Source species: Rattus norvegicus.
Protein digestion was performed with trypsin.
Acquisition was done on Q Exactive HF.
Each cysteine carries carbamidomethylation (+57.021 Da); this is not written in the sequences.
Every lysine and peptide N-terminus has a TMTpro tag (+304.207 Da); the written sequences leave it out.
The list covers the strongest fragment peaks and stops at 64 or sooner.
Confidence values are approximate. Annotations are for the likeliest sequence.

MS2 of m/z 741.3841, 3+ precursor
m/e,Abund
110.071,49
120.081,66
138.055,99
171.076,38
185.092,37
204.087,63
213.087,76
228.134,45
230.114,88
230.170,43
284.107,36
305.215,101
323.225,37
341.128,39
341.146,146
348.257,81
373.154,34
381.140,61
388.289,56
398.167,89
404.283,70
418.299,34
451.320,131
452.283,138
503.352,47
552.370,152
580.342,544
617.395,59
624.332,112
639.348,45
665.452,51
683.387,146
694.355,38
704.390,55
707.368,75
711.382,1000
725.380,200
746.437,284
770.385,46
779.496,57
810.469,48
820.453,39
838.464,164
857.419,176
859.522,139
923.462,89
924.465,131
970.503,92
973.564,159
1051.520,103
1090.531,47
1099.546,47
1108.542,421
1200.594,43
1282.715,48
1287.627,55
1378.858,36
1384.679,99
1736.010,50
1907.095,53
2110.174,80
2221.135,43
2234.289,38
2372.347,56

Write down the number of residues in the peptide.
A total of 17 residues.

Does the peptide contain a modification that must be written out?
The answer is yes: deamidation on N3.

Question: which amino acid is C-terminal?
It is arginine (R).

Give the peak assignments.
725.380 -> b4 | 857.419 -> y7 | 838.464 -> b5 | 624.332 -> b3 | 305.215 -> intact tag | 1384.679 -> y12 | 970.503 -> y8 | 707.368 -> b4-H2O | 120.081 -> Imm-F | 1287.627 -> y11 | 810.469 -> a5 | 1099.546 -> y9 | 770.385 -> y6 | 639.348 -> y5 | 1200.594 -> y10 | 820.453 -> b5-H2O

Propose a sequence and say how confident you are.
{"GFN(deam)TLPSTEISMYTLSR": "fairly high"}

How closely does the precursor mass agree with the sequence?
+2.0 ppm, based on a calculated m/z of 741.3827.

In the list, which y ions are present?
y5, y6, y7, y8, y9, y10, y11 and y12.

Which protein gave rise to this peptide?
Voltage-dependent calcium channel gamma-2 subunit (Cacng2, Q71RJ2), residues 259 to 275.

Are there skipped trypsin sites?
Zero.